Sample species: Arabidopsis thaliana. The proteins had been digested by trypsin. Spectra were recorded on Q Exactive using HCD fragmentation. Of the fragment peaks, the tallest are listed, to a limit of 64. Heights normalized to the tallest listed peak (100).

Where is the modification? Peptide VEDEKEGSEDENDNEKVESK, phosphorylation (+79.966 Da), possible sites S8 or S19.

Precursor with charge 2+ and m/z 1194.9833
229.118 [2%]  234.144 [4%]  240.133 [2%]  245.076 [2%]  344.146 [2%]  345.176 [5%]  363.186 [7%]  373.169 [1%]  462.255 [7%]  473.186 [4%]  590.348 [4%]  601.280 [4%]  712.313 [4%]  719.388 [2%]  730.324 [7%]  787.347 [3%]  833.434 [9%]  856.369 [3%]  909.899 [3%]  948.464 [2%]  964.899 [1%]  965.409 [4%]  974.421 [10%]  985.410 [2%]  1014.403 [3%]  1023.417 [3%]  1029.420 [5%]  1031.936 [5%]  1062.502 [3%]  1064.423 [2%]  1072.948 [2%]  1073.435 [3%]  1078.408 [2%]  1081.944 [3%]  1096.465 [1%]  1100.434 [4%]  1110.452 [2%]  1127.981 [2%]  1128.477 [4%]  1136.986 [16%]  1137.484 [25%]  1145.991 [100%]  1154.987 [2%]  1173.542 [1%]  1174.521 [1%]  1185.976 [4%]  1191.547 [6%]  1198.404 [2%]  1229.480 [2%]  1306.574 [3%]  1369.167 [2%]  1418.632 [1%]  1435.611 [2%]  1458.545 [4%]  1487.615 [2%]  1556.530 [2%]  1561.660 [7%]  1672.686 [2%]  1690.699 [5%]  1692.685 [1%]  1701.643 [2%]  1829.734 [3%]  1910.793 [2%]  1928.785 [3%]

The peptide is VEDEKEGS(+79.97)EDENDNEKVESK; the site is S8. Checked against y3 at 363.186, y4 at 462.255 and y7 at 833.434: S8 fits, no fit for S19.

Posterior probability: 0.99
Explained peaks: 234.144 (y2 +SK) | 363.186 (y3 +E) | 462.255 (y4 +V) | 590.348 (y5 +K) | 719.388 (y6 +E) | 833.434 (y7 +N) | 948.464 (y8 +D) | 1062.502 (y9 +N) | 1191.547 (y10 +E) | 1306.574 (y11 +D) | 1435.611 (y12 +E) | 1023.417 (y17(2+)) | 229.118 (b2 +VE) | 344.146 (b3 +D) | 473.186 (b4 +E) | 601.280 (b5 +K) | 730.324 (b6 +E) | 787.347 (b7 +G) | 1198.404 (b10 +S(+79.97)ED) | 1556.530 (b13 +END) | 1078.408 (b18(2+)) | 345.176 (y3-H2O) | 1173.542 (y10-H2O) | 1174.521 (y10-NH3) | 1561.660 (y14-H3PO4) | 1690.699 (y15-H3PO4) | 909.899 (y16-H3PO4(2+)) | 974.421 (y17-H3PO4(2+)) | 1014.403 (y17-H2O(2+)) | 1031.936 (y18-H3PO4(2+)) | 1096.465 (y19-H3PO4(2+)) | 712.313 (b6-H2O) | 856.369 (b8-H3PO4) | 985.410 (b9-H3PO4) | 1100.434 (b10-H3PO4) | 1229.480 (b11-H3PO4) | 1458.545 (b13-H3PO4) | 1701.643 (b15-H3PO4) | 1829.734 (b16-H3PO4) | 1928.785 (b17-H3PO4) | 964.899 (b17-H3PO4(2+)) | 1029.420 (b18-H3PO4(2+)) | 1072.948 (b19-H3PO4(2+)) | 1145.991 (parent-H3PO4(2+)) | 1185.976 (parent-H2O(2+)) | 245.076 (int(ED)) | 373.169 (int(DEK))